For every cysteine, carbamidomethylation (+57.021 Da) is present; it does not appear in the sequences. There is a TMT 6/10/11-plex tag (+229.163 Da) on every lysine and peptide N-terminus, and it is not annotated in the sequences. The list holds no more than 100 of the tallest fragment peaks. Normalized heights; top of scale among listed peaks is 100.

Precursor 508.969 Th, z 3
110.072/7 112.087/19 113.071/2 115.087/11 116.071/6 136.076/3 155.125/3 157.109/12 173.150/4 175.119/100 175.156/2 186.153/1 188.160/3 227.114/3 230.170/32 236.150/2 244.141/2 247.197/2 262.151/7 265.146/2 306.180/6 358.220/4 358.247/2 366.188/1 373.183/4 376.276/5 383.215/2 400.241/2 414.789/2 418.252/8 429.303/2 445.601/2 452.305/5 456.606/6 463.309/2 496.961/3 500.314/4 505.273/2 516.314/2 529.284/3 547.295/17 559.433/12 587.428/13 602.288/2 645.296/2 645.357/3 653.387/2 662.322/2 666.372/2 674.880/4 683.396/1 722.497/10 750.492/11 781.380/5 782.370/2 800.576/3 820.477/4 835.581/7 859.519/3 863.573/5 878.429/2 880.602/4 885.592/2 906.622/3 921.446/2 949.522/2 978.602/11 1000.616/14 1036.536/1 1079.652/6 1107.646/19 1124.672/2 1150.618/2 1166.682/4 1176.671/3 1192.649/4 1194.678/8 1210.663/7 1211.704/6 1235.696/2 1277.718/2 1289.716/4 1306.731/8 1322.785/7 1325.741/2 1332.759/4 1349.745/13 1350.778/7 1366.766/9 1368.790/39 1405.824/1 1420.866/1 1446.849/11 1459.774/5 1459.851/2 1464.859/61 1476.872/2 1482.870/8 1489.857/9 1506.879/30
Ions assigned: 175.12: y1; 418.25: y3; 547.30: y4; 662.32: y5; 587.43: b1; 750.49: b2; 863.57: b3; 978.60: b4; 1107.65: b5; 1194.68: b6; 1350.78: b7; 157.11: y1-H2O; 400.24: y3-H2O; 529.28: y4-H2O; 265.15: y4-H2O^2; 645.30: y5-NH3; 921.45: y7-NH3; 1176.67: b6-H2O; 1332.76: b7-H2O; 559.43: a1; 722.50: a2; 835.58: a3; 1079.65: a5; 1166.68: a6; 1322.79: a7; 373.18: int ESR; 112.09: imm(R-NH3); 136.08: imm(Y); 230.17: tag ion
Suggested sequence: KYLDESRR - 99%
Intensity explained: 46%; Cleavages seen: 7 of 7; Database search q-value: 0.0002; Measured neutral mass: 1523.885 Da; Residues the ladder does not order: none

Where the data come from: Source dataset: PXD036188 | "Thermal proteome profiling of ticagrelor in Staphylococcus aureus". Organism of origin: Staphylococcus aureus. Cells or lysate treated with ticagrelor doses, heated across a temperature range; soluble protein collected, processed by modified SP3, trypsin-digested, TMT-labelled, analysed by shotgun LC-MS/MS on a Q Exactive Orbitrap. Conditions of this sample: tmt mix: ticagrelor doses and temperatures (2D thermal proteome profiling). Digestion: trypsin. Instrument = Q Exactive.